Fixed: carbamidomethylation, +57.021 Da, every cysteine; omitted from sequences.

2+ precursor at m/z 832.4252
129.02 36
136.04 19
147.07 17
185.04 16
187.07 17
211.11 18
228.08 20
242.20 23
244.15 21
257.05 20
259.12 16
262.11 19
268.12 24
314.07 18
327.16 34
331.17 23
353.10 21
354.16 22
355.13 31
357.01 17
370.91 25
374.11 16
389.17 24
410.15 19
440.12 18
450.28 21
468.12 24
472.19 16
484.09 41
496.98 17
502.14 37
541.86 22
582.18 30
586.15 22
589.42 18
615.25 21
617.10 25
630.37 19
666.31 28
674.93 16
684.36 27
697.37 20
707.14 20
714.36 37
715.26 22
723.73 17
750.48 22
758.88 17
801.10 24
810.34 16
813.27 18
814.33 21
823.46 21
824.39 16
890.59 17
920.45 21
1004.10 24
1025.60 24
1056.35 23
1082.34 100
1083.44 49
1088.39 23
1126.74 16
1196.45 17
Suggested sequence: SPGLINPGDVPQDAQR
Assignment confidence: 99%
Elemental formula: C70H114N22O25
Precursor mass error: +2.0 ppm
Share of listed intensity explained: 39%
Cleavages seen: 9 of 15
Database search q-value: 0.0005
Order not shown by the fragments: S1-P2, P7-D9, Q12-D13, A14-R16
Fragment assignments: 185.04 -> b2, 242.20 -> b3, 327.16 -> a4, 355.13 -> b4, 357.01 -> y3-NH3, 374.11 -> y3, 440.12 -> a5, 450.28 -> b5-H2O, 468.12 -> b5, 484.09 -> y9-H2O(2+), 541.86 -> y10(2+), 582.18 -> b6, 617.10 -> y5, 714.36 -> y6, 715.26 -> y6 iso1, 813.27 -> y7, 823.46 -> precursor-H2O(2+), 1082.34 -> y10, 1083.44 -> y10 iso1, 1196.45 -> y11

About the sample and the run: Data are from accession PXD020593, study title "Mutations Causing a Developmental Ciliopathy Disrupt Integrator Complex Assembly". The study's record names Drosophila melanogaster and Homo sapiens. enzyme=trypsin. MS instrument: Orbitrap Fusion. MS2 resolution: low (0.5 m/z tolerance).